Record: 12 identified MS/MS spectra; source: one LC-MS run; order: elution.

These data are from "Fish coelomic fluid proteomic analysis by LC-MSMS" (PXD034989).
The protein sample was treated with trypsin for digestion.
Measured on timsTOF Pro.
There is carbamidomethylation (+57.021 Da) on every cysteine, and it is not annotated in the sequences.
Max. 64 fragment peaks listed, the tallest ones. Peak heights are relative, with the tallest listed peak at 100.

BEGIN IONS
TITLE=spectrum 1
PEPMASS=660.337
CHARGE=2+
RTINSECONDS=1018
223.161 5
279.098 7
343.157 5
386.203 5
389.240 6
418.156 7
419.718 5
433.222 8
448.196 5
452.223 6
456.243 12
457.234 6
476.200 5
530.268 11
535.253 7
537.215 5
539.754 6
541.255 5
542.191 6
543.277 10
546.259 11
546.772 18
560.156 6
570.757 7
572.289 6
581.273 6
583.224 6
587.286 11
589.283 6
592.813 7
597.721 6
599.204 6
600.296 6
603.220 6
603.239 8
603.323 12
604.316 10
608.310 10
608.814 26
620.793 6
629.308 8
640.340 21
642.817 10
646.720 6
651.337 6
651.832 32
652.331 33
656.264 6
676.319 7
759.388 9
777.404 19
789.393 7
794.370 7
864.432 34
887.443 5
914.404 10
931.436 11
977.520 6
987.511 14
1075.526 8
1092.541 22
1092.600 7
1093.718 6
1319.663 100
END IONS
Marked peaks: 389.240: y3; 640.340: y5; 777.404: y6; 864.432: y7; 977.520: y8; 1092.541: y9; 546.772: y9++; 603.323: y10++; 343.157: b3; 456.243: b4; 543.277: b5; 794.370: b7; 931.436: b8; 587.286: b10++; 759.388: y6-H2O; 1075.526: y9-NH3; 914.404: b8-NH3; 651.337: p-H2O++; 651.832: p-NH3++; 1319.663: p; 452.223: internal-LSHN; 476.200: internal-SHNH; 652.331: p-NH3++ isotope
Likeliest peptide: NLDLSHNHLEK
Confidence in the match: very strong, 99%
Mods: none
Neutral mass: 1318.659 Da

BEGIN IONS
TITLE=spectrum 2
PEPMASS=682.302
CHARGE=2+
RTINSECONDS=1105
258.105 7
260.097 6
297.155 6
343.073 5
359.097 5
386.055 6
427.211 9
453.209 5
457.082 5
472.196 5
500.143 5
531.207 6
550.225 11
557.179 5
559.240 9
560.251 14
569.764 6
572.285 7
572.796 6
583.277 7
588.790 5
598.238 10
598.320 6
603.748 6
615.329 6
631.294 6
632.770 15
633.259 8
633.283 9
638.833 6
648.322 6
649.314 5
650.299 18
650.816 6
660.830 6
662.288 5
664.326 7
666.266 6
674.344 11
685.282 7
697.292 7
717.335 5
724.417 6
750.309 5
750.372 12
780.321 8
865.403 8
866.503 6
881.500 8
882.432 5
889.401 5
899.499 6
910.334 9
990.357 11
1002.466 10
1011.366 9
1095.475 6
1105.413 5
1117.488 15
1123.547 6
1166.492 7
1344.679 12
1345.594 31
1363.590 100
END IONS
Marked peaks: 750.372: y6; 865.403: y7; 1002.466: y8; 1117.488: y9; 559.240: y9++; 632.770: y10++; 990.357: b8; 550.225: b5-CH4SO; 697.292: b6-CH4SO; 650.299: p-CH4SO++; 1363.590: p
Likeliest peptide: VM[Oxidation]DHDFNDNLK
Confidence in the match: strong, 90%
Mods: oxidation on M2
Neutral mass: 1362.589 Da

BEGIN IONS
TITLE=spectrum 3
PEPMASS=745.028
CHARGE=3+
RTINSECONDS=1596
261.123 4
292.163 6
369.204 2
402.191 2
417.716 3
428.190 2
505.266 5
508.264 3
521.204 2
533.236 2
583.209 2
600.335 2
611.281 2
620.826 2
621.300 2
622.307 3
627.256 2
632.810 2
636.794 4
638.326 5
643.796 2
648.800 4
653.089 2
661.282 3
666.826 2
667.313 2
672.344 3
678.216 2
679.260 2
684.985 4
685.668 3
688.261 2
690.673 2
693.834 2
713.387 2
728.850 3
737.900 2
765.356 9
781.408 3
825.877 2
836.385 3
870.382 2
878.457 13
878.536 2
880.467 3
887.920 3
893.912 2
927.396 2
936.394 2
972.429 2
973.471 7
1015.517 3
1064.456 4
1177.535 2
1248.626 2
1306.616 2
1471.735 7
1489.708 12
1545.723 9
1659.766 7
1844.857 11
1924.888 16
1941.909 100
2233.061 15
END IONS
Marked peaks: 505.266: y4; 781.408: y6; 878.457: y7; 1015.517: y8; 508.264: y8++; 1545.723: y12; 1659.766: y13; 1844.857: y15; 1941.909: y16; 690.673: y17+++; 292.163: b2; 600.335: y5-H2O; 643.796: y10-H2O++; 1924.888: y16-NH3; 2233.061: p; 261.123: internal-PY; 428.190: internal-ANNQ; 638.326: internal-PANNQI
Likeliest peptide: YKPANNQIECHPYLTQEK
Confidence in the match: strong, 90%
Mods: only the fixed ones
Neutral mass: 2232.062 Da

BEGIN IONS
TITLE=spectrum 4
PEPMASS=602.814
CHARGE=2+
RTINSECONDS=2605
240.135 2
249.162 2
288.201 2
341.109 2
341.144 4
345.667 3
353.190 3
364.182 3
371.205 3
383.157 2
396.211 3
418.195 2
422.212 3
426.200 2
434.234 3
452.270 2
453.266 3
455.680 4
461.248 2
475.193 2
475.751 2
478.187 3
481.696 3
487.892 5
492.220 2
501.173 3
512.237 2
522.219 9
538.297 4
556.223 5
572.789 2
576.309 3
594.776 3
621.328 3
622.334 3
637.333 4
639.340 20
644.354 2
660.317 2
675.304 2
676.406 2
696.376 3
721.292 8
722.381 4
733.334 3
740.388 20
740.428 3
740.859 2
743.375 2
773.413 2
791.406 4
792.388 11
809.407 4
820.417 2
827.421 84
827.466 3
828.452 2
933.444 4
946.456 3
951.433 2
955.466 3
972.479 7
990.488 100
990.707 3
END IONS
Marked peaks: 288.201: y2; 538.297: y4; 639.340: y5; 740.388: y6; 827.421: y7; 990.488: y8; 434.234: y3-NH3; 621.328: y5-H2O; 722.381: y6-H2O; 809.407: y7-H2O; 972.479: y8-H2O; 364.182: internal-LYS
Likeliest peptide: TLYSTTSYLR
Confidence in the match: very strong, 99%
Mods: none
Neutral mass: 1203.613 Da

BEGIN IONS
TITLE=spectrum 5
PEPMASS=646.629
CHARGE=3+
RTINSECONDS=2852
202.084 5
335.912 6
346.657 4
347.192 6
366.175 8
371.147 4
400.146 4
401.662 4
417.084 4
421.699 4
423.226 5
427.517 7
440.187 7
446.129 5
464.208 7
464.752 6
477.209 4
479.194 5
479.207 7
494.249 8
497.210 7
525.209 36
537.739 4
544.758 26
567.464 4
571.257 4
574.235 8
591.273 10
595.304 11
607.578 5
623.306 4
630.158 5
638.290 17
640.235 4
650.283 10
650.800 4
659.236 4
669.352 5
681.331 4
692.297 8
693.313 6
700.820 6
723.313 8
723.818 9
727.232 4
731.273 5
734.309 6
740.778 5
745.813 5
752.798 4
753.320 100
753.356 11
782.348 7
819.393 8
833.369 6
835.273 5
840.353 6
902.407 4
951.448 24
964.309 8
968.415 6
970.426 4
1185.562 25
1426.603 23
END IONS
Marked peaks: 347.192: y3; 595.304: y5; 951.448: y8; 544.758: y9++; 1185.562: y10; 650.800: y11++; 525.209: b4; 638.290: b5; 753.320: b6; 819.393: y7-H2O; 1426.603: b12-H2O; 497.210: a4; 366.175: internal-HLD
Likeliest peptide: [Gln->pyro-Glu]-QFEHLDPHNQNTFEAK
Confidence in the match: strong, 90%
Mods: cyclisation to pyroglutamate on the N-terminus
Neutral mass: 1936.865 Da

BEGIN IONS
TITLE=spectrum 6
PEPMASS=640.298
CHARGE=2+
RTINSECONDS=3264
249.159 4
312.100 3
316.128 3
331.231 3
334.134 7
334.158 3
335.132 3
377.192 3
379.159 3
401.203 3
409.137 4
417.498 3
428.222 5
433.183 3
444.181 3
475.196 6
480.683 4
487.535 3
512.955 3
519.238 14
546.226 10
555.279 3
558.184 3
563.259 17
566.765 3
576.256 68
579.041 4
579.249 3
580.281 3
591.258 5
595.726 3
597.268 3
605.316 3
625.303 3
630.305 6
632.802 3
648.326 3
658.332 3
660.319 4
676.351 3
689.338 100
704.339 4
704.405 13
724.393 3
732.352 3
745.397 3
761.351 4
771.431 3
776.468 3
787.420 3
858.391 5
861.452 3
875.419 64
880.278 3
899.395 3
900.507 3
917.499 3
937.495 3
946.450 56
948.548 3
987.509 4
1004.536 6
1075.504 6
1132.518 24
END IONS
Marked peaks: 519.238: y4; 576.256: y5; 689.338: y6; 875.419: y7; 946.450: y8; 1075.504: y9; 1132.518: y10; 566.765: y10++; 334.134: b3; 591.258: b5; 704.339: b6; 761.351: b7; 858.391: y7-NH3; 316.128: b3-H2O; 563.259: a5
Likeliest peptide: FGEAWLGCSPR
Confidence in the match: very strong, 99%
Mods: only the fixed ones
Neutral mass: 1278.581 Da

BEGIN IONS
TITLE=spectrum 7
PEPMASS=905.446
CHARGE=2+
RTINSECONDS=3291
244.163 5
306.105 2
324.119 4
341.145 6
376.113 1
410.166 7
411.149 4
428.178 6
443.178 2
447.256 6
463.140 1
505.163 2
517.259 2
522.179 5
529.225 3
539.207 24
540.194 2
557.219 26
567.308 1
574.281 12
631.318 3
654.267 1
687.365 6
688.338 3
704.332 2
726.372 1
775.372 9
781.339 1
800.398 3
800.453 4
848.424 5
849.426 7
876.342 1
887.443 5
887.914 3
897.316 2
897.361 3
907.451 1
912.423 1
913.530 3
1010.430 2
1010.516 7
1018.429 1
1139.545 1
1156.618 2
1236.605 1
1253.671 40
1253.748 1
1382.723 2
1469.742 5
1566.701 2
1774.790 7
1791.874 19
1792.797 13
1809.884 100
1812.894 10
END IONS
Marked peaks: 244.163: y2; 517.259: y5; 574.281: y6; 687.365: y7; 800.453: y8; 913.530: y9; 1156.618: y12; 1253.671: y13; 1382.723: y14; 1469.742: y15; 848.424: y17++; 341.145: b3; 428.178: b4; 557.219: b5; 654.267: b6; 897.361: b9; 1010.430: b10; 1236.605: b12; 726.372: y15-H2O++; 324.119: b3-NH3; 410.166: b4-H2O; 411.149: b4-NH3; 539.207: b5-H2O; 540.194: b5-NH3; 529.225: a5; 1809.884: p; 443.178: internal-PESE; 567.308: internal-PGGELL
Likeliest peptide: NPESEPGGELLLGGTDPK
Confidence in the match: very strong, 99%
Mods: none
Neutral mass: 1808.877 Da

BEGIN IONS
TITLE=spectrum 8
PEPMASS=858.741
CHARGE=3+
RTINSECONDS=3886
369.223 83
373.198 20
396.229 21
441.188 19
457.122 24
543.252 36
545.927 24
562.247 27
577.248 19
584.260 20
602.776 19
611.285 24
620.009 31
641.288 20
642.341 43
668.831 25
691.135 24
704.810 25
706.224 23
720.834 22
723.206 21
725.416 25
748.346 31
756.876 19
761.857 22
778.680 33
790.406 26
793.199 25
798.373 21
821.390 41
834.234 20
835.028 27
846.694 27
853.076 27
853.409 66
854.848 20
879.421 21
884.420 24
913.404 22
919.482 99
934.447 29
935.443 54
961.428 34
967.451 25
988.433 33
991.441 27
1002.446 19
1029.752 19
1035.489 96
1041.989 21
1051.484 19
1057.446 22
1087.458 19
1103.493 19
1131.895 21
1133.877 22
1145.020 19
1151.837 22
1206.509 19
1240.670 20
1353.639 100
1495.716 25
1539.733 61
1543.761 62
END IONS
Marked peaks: 369.223: y3; 642.341: y5; 934.447: y7; 1035.489: y8; 611.285: y9++; 790.406: b7; 1353.639: b12; 1539.733: b13; 1103.493: b18++; 602.776: y9-NH3++; 761.857: b13-NH3++
Likeliest peptide: KFTGNEIQYGQSWTYECLPPR
Confidence in the match: strong, 90%
Mods: only the fixed ones
Neutral mass: 2573.201 Da

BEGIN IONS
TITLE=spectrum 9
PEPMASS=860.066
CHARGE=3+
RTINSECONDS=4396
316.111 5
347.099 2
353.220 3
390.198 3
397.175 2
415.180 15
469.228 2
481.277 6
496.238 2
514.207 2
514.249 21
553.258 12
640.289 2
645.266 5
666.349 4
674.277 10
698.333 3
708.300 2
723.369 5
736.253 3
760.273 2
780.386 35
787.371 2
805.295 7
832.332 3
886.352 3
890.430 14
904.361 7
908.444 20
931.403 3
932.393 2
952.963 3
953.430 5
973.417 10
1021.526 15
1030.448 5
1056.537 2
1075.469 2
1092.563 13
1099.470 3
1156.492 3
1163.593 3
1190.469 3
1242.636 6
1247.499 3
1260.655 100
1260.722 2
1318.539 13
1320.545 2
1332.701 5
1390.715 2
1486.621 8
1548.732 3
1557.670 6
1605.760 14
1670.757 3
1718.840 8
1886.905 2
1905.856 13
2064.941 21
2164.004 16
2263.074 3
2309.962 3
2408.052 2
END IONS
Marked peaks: 390.198: y4; 553.258: y5; 666.349: y6; 723.369: y7; 780.386: y8; 908.444: y9; 1021.526: y10; 1092.563: y11; 1163.593: y12; 1260.655: y13; 1548.732: y16; 1605.760: y17; 1718.840: y18; 952.963: y20++; 2064.941: y21; 2164.004: y22; 2263.074: y23; 316.111: b3; 415.180: b4; 514.249: b5; 674.277: b6; 973.417: b9; 1030.448: b10; 1190.469: b11; 1247.499: b12; 1318.539: b13; 1486.621: b15; 1557.670: b16; 1670.757: b17; 890.430: y9-H2O; 1242.636: y13-H2O; 1886.905: y20-H2O; 397.175: b4-H2O; 496.238: b5-H2O; 347.099: internal-CGE; 481.277: internal-PAALQ
Likeliest peptide: DAEVVCGELGCGAPAALQGGLYGEGK
Confidence in the match: very strong, 99%
Mods: only the fixed ones
Neutral mass: 2577.176 Da

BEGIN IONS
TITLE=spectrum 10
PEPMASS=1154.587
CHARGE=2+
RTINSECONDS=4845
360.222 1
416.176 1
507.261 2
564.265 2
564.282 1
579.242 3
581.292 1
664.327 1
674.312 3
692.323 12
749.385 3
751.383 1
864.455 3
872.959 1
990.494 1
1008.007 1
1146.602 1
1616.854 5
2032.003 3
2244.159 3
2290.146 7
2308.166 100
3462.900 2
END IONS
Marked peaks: 360.222: y3; 507.261: y4; 749.385: y6; 1616.854: y14; 872.959: y15++; 564.265: b5; 692.323: b6; 1008.007: y18-NH3++; 674.312: b6-H2O; 664.327: a6; 2308.166: p; 416.176: internal-TGEQ
Likeliest peptide: YLTGEQPSLTENLLELM[Oxidation]VNK
Confidence in the match: strong, 90%
Mods: oxidation on M17
Neutral mass: 2307.159 Da

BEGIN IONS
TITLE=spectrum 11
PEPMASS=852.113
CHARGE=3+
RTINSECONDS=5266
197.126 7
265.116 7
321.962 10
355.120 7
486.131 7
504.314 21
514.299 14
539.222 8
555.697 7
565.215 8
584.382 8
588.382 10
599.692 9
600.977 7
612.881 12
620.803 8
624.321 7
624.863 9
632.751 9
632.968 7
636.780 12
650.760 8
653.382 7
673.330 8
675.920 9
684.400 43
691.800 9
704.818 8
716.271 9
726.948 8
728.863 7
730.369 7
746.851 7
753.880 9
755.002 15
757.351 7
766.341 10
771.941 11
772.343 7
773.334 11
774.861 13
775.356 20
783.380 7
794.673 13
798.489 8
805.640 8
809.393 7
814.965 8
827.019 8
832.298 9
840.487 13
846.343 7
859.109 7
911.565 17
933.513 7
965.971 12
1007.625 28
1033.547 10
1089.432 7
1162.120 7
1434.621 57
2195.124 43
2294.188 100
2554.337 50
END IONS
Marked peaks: 514.299: y4; 684.400: y6; 1007.625: y9; 504.314: y9++; 1033.547: y18++; 2195.124: y19; 2294.188: y20; 1434.621: b12; 197.126: b2-CH4SO
Likeliest peptide: M[Oxidation]IVEDSSLNHEYLPILGLPELR
Confidence in the match: strong, 90%
Mods: oxidation on M1
Neutral mass: 2553.317 Da

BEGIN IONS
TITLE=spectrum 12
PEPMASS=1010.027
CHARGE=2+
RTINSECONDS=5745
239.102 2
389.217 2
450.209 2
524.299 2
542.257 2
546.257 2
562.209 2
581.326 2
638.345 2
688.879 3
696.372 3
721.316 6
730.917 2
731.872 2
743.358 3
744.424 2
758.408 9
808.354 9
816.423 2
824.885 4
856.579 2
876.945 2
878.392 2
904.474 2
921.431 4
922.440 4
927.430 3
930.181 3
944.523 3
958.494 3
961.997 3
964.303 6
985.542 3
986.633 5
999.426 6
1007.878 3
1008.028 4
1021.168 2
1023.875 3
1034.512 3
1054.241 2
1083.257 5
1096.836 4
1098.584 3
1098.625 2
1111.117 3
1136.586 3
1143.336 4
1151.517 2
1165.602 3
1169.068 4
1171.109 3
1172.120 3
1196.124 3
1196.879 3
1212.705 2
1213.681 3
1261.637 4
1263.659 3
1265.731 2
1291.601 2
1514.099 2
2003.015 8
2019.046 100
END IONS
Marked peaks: 721.316: y6; 808.354: y7; 921.431: y8; 1034.512: y9; 1261.637: y11; 546.257: b5; 758.408: b7; 985.542: b9; 1098.625: b10; 2019.046: p
Likeliest peptide: GPYVELVNILLSCGEEVK
Confidence in the match: strong, 90%
Mods: only the fixed ones
Neutral mass: 2018.039 Da